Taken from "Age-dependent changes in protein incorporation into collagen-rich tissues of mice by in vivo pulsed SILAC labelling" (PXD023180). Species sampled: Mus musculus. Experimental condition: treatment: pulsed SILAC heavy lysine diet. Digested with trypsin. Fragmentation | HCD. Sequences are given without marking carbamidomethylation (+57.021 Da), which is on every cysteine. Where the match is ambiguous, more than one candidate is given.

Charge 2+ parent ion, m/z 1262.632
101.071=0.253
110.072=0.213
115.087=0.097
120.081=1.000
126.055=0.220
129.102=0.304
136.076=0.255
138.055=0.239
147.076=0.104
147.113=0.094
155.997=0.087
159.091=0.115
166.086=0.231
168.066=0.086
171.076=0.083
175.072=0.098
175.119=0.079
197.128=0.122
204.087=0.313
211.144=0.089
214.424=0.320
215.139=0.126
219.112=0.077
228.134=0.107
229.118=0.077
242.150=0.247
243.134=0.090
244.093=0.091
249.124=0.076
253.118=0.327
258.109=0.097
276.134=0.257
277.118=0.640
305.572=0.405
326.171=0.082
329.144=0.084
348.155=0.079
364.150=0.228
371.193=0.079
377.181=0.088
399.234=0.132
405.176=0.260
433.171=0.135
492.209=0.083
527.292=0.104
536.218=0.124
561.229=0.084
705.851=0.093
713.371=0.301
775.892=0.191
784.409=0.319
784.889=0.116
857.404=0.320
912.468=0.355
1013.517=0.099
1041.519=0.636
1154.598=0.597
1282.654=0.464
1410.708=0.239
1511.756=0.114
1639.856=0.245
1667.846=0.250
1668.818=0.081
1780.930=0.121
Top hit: RLEQWAQELQQTGVLGAFESSF
Conf.: 99%
Modified residues: none
Chemical formula: C113H170N30O36
Monoisotopic mass: 2523.2394 Da
Bond coverage: 14 of 21
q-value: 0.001
Protein: Laminin subunit beta-2 (Lamb2, Q61292)
Position in protein: 1211-1232
Protein's organism: Mus musculus
Neutral mass: 2523.249 Da
Fragment assignments: {"immonium F": 120.081, "internal FE": 277.118, "b9": 1154.598, "b10": 1282.654, "b7": 912.468, "y2": 253.118, "y8": 857.404, "b6": 784.409, "b5": 713.371, "internal GAFE": 405.176, "internal GAF": 276.134, "immonium Q": 101.071, "b14": 1667.846, "internal LQ": 242.150, "a14": 1639.856, "b11": 1410.708, "y1": 166.086, "internal FES": 364.150, "b13-18^2+": 775.892, "b3": 399.234, "internal LE-28": 215.139, "b15": 1780.930, "b13^2+": 784.889, "immonium W": 159.091, "b12": 1511.756, "b4": 527.292, "internal SS-28": 147.076, "internal SS": 175.072, "internal EQ": 258.109, "internal LE": 243.134, "internal AQE": 329.144, "internal AFE": 348.155, "internal LEQ": 371.193, "internal AF": 219.112, "internal FE-28": 249.124}